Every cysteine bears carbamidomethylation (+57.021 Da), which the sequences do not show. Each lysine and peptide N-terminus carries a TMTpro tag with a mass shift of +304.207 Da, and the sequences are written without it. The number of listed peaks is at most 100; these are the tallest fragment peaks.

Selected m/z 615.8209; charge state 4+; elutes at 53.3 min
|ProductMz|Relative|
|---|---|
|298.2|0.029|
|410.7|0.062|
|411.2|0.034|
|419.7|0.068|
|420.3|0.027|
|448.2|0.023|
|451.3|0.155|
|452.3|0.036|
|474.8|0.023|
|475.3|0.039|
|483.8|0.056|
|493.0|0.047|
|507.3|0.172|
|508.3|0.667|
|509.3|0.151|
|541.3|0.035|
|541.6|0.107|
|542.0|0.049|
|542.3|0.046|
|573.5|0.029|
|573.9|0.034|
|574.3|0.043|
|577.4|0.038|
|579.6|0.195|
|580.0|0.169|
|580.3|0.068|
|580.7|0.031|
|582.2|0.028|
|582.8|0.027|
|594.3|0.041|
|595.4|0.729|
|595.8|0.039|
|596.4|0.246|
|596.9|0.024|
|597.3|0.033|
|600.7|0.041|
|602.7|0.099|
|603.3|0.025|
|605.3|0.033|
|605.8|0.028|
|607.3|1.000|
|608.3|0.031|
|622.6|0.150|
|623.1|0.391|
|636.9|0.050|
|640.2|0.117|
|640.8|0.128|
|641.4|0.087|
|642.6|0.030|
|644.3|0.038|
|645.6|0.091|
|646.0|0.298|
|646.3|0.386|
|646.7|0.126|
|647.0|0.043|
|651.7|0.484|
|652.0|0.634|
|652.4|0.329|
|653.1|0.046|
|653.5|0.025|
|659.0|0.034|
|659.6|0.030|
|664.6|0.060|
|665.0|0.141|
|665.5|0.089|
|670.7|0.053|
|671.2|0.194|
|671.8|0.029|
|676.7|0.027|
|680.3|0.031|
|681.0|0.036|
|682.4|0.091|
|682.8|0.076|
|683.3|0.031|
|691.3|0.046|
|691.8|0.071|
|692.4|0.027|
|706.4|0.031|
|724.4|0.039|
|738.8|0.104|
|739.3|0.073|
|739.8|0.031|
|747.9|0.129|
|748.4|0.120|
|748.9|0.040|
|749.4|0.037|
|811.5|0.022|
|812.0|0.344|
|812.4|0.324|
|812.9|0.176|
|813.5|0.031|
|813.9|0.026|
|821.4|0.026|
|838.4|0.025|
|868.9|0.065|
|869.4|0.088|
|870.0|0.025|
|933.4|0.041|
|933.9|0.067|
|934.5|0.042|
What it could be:
- SDHHNWQATLQNESGK (99%)
Mods: only the fixed ones
Elemental formula: C93[13C]14H164N28[15N]4O34
Calculated mass: 2459.2439 Da
Error: +4.3 ppm
Bonds covered: 9 of 15
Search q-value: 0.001
Neutral mass: 2459.254 Da
Order not fixed by the main ion series: S1-D2, H4-A8, T9-L10
Peaks accounted for: 451.3 [y(1)], 508.3 [y(2)], 595.4 [y(3)], 724.4 [y(4)], 838.4 [y(5)], 507.3 [b(2)], 644.3 [b(3)], 640.8 [b(8)++], 747.9 [b(10)++], 812.0 [b(11)++], 580.0 [b(12)+++], 541.6 [b(6)++ or b(11)+++], 652.0 [b(14)+++ or y(14)+++], 452.3 [y(1) isotope], 509.3 [y(2) isotope]

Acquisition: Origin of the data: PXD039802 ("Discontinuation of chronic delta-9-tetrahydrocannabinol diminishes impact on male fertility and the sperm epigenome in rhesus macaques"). Organism: Macaca mulatta. Sample details: run type: fraction series; material: seminal fluid; mixed conditions: pre-THC, moderate THC, heavy THC and post-discontinuation samples plus pooled reference. Protein digestion was performed with trypsin. The instrument in this experiment was Orbitrap Fusion. The fragment scans are low resolution (about ±0.5 m/z).